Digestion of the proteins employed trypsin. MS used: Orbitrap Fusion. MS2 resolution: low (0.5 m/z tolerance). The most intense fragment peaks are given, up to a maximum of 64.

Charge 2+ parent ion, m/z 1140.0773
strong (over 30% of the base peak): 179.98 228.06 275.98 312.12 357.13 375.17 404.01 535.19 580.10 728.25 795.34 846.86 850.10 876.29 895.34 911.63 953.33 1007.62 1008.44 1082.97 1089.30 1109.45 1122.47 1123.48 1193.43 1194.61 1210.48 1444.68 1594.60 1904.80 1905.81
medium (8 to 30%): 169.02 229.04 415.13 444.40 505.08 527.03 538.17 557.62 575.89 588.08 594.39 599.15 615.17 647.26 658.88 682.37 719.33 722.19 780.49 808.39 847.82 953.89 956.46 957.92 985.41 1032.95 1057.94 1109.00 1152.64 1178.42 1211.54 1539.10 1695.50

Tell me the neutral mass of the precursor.
That works out to 2278.140 Da: (m/z − 1.00728) × 2.

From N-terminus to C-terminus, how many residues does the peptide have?
The peptide has 20 residues.

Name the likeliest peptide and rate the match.
NLM(+15.99)PLTGDDIADLVLFC(+57.02)VTR
Certainty: 99%

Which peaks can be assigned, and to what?
228.06,b2
275.98,y2
357.13,b3-H2O
375.17,y3 or b3
535.19,y4
682.37,y5
795.34,y6
953.33,y17++
956.46,b9-NH3
1007.62,y8
1082.97,y19++
1122.47,y9
1193.43,y10
1904.80,y17 or b17